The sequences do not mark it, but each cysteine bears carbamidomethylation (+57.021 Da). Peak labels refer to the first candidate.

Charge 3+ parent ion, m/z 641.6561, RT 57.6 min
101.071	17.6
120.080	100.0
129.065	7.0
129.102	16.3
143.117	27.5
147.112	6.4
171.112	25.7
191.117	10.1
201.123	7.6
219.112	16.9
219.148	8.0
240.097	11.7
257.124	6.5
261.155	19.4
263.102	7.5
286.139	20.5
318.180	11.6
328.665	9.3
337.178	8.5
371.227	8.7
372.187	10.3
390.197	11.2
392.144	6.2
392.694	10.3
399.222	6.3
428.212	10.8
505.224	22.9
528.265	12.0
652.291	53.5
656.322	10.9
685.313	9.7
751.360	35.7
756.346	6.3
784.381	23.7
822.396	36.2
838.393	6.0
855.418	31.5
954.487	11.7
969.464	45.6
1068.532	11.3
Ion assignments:
mz,ion
101.071,immonium Q
120.080,immonium F
129.102,y1-H2O
143.117,a2
147.112,y1
171.112,b2
191.117,int FA-CO
219.112,int FA
257.124,int QQ
261.155,y2
263.102,int FD
286.139,b3
318.180,int AVF
371.227,a4
372.187,y3-H2O
390.197,y3
392.144,int FDE
399.222,b4
505.224,y4
528.265,b5
652.291,y5
656.322,b6
751.360,y6
784.381,b7
822.396,y7
838.393,b8-NH3
855.418,b8
954.487,b9
969.464,y8
1068.532,y9
Likeliest peptide: VADIEQQAVFAVFDENK
Assignment confidence: 99%
Not ruled out: none found
Modified residues: none | Formula: C86H131N21O29 | Calculated monoisotopic mass: 1921.9422 Da | Share of listed intensity explained: 88% | Backbone bonds with an ion: 15 of 16 | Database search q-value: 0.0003 | Neutral mass: 1921.946 Da | Residues whose order the peaks leave open: V1-A2

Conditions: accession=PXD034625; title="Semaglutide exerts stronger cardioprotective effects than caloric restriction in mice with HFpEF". Biological source: Mus musculus. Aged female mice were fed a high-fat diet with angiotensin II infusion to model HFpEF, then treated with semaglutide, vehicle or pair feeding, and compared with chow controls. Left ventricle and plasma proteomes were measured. The sample: material: blood plasma. Proteins were subjected to digestion with trypsin. The fragmentation method was HCD.